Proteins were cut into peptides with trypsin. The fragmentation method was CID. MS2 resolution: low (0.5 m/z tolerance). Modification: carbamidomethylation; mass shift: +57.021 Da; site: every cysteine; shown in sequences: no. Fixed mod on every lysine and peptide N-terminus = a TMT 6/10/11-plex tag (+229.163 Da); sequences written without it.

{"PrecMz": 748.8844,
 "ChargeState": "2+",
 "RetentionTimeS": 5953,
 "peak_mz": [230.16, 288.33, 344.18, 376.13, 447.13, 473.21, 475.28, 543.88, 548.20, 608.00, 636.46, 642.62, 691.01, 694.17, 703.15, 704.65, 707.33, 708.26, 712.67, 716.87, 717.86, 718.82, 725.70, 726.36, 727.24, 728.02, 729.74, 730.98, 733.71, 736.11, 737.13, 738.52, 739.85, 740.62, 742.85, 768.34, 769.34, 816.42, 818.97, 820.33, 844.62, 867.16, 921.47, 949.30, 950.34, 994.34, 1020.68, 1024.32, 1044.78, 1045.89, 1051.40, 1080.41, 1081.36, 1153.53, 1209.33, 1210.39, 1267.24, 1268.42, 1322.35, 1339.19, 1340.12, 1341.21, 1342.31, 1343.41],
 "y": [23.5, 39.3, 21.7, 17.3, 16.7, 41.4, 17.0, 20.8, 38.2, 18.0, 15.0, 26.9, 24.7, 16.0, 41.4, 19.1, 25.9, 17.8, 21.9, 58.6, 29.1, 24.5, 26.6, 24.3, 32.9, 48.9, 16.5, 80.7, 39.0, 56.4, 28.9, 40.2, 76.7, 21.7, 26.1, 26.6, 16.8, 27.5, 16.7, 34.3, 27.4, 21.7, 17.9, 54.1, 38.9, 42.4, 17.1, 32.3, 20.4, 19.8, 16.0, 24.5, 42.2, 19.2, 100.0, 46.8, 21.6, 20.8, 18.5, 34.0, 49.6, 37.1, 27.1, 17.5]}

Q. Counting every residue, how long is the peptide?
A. Peptide length = 10 residues.

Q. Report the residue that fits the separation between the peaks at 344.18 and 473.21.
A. A gap of 129.03 fits glutamate (E), residue mass 129.04.

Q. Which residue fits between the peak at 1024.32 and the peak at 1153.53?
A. Difference 129.21, in line with glutamate (E) (residue mass 129.04).

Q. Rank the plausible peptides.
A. NEAYLEMELR (99%)

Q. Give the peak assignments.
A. 288.33 y2; 344.18 b1; 473.21 b2; 548.20 y4; 707.33 b4; 739.85 p-H2O^2; 820.33 b5; 949.30 b6; 950.34 b6 isotope; 1024.32 y8; 1080.41 b7; 1153.53 y9; 1209.33 b8; 1210.39 b8 isotope

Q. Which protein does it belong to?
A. Zinc finger protein 638 (Znf638, Q61464, Mus musculus), residues 713 to 722; the same sequence is also encoded elsewhere (other genes: 1).